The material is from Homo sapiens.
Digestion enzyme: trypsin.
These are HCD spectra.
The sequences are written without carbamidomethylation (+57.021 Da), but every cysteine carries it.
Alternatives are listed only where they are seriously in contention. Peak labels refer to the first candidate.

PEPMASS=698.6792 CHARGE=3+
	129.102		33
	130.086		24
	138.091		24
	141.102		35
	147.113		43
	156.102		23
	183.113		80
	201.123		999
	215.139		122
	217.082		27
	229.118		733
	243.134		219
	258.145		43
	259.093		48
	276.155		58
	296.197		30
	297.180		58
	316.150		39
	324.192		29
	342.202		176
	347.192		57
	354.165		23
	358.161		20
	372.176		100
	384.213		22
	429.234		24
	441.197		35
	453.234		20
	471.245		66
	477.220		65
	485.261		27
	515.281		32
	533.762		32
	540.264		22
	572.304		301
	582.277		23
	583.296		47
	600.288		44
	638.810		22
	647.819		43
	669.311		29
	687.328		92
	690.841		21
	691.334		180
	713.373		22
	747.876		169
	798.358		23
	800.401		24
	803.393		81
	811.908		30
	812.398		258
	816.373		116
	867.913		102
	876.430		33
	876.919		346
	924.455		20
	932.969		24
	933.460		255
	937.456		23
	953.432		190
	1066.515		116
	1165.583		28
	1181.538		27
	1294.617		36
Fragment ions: y1 +K at 147.11 | y2 +E at 276.16 | y3 +A at 347.19 | y5 +PA at 515.28 | y5^2 at 258.15 | y6 +G at 572.30 | y7 +D at 687.33 | y8 +E at 816.37 | y9 +H at 953.43 | y9^2 at 477.22 | y10 +L at 1066.52 | y10^2 at 533.76 | y11 +V at 1165.58 | y11^2 at 583.30 | y12 +Q[Deamidated] at 1294.62 | y12^2 at 647.82 | y13^2 +S at 691.33 | y14^2 +L at 747.88 | y15^2 +E at 812.40 | y16^2 +E at 876.92 | y17^2 +L at 933.46 | b2 +DL at 229.12 | b3 +L at 342.20 | b4 +E at 471.25 | b5 +E at 600.29 | b6 +L at 713.37 | b7 +S at 800.40 | y1-H2O at 129.10 | y1-NH3 at 130.09 | y8-H2O at 798.36 | y12-H2O^2 at 638.81 | y15-H2O^2 at 803.39 | y16-H2O^2 at 867.91 | y17-H2O^2 at 924.46 | b3-H2O at 324.19 | b4-H2O at 453.23 | b5-H2O at 582.28 | a2 at 201.12 | int(LE-CO) at 215.14 | int(SQ[Deamidated]) at 217.08 | int(LE) at 243.13 | int(EE) at 259.09 | int(SQ[Deamidated]V) at 316.15 | int(LEE-H2O) at 354.17 | int(LEE) at 372.18 | int(LSQ[Deamidated]V) at 429.23 | int(LLEE) at 485.26
Putative peptide: DLLEELSQ[Deamidated]VLHEDGPAAEK
Confidence in the match: near certain
Chemical formula: C90H144N22O35 | Monoisotopic mass: 2093.0164 Da | Error: -0.3 ppm | Share of listed intensity explained: 91% | Backbone bonds with an ion: 16 of 18 | Taxon: Homo sapiens | Observed mass: 2093.016 Da